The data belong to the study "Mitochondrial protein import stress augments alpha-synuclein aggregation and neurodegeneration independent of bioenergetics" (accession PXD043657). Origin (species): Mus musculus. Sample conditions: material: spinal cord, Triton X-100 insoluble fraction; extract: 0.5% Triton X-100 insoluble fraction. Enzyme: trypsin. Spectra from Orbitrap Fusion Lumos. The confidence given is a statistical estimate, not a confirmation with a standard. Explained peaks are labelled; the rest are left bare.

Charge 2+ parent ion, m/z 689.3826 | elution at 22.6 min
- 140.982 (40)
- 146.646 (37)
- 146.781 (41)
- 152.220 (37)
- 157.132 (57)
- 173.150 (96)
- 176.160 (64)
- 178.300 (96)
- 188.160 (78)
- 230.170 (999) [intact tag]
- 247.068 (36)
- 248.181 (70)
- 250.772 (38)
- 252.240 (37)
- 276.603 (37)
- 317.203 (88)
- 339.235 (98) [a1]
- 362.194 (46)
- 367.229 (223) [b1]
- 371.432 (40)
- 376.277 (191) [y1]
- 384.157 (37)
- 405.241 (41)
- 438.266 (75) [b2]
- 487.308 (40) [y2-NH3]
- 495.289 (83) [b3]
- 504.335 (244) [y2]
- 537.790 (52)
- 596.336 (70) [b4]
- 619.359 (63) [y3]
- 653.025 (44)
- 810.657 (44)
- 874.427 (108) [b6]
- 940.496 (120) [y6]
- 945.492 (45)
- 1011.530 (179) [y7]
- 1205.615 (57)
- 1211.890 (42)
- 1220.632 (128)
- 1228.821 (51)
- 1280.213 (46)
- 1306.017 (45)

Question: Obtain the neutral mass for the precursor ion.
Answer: The value is 1376.751 Da, the product of (m/z − 1.00728) and 2.

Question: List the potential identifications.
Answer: {"[TMT6plex]-HAGTYDQK[TMT6plex]": "secure, 99%"}